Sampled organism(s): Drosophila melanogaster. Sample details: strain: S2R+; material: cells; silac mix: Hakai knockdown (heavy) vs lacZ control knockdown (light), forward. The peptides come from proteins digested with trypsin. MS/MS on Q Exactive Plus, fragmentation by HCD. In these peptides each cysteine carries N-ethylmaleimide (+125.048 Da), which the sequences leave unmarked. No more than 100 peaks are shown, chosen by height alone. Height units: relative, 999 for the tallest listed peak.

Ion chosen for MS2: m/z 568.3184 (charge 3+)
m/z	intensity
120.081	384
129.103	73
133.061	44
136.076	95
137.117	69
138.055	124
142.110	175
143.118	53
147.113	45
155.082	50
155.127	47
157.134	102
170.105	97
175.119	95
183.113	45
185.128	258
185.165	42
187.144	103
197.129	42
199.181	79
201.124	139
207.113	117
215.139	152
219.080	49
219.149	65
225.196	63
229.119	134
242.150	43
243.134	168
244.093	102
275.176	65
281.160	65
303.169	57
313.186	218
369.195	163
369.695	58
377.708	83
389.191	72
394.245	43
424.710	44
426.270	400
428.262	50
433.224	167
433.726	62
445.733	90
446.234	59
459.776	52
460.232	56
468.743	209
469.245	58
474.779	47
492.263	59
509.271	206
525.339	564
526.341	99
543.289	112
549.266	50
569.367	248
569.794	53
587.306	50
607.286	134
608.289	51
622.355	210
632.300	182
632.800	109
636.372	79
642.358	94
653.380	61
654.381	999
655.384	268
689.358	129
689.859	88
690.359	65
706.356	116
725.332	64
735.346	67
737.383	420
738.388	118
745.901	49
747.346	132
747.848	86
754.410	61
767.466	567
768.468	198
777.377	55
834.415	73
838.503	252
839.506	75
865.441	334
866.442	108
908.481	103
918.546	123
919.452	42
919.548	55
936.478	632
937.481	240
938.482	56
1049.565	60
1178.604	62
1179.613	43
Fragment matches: [(185.128, "y1"), (313.186, "y2"), (426.270, "y3"), (525.339, "y4"), (654.381, "y5"), (767.466, "y6"), (838.503, "y7"), (281.160, "b2"), (394.245, "b3"), (509.271, "b4"), (622.355, "b5"), (737.383, "b6"), (369.195, "b6 2+"), (865.441, "b7"), (433.224, "b7 2+"), (936.478, "b8"), (468.743, "b8 2+"), (1049.565, "b9"), (1178.604, "b10"), (636.372, "y5-H2O"), (474.779, "y8-H2O 2+"), (303.169, "b5-NH3 2+"), (424.710, "b7-NH3 2+"), (919.452, "b8-NH3"), (460.232, "b8-NH3 2+"), (908.481, "a8"), (201.124, "internal-ID-CO"), (215.139, "internal-LE-CO"), (229.119, "internal-ID"), (242.150, "internal-LQ"), (243.134, "internal-LE"), (244.093, "internal-DQ"), (369.695, "b6 2+ isotope"), (433.726, "b7 2+ isotope"), (469.245, "b8 2+ isotope"), (526.341, "y4 isotope"), (655.384, "y5 isotope"), (738.388, "b6 isotope"), (768.468, "y6 isotope"), (839.506, "y7 isotope"), (866.442, "b7 isotope"), (937.481, "b8 isotope"), (938.482, "b8 2nd isotope"), (1179.613, "b10 isotope")]
Best candidate: NR(+10)IDLDQALEVLQR(+10) [99%]
PTMs: a heavy SILAC label on R2 and a heavy SILAC label on R14
Molecular formula: C59[13C]12H123N15[15N]8O24
Monoisotopic mass: 1701.9277 Da
Mass error: +3.3 ppm
Matched intensity: 63%
Bonds covered: 12 of 13
Protein match: Related to the N terminus of tre oncogene, isoform A (RN-tre, A1Z9K4)
Residues: 508-521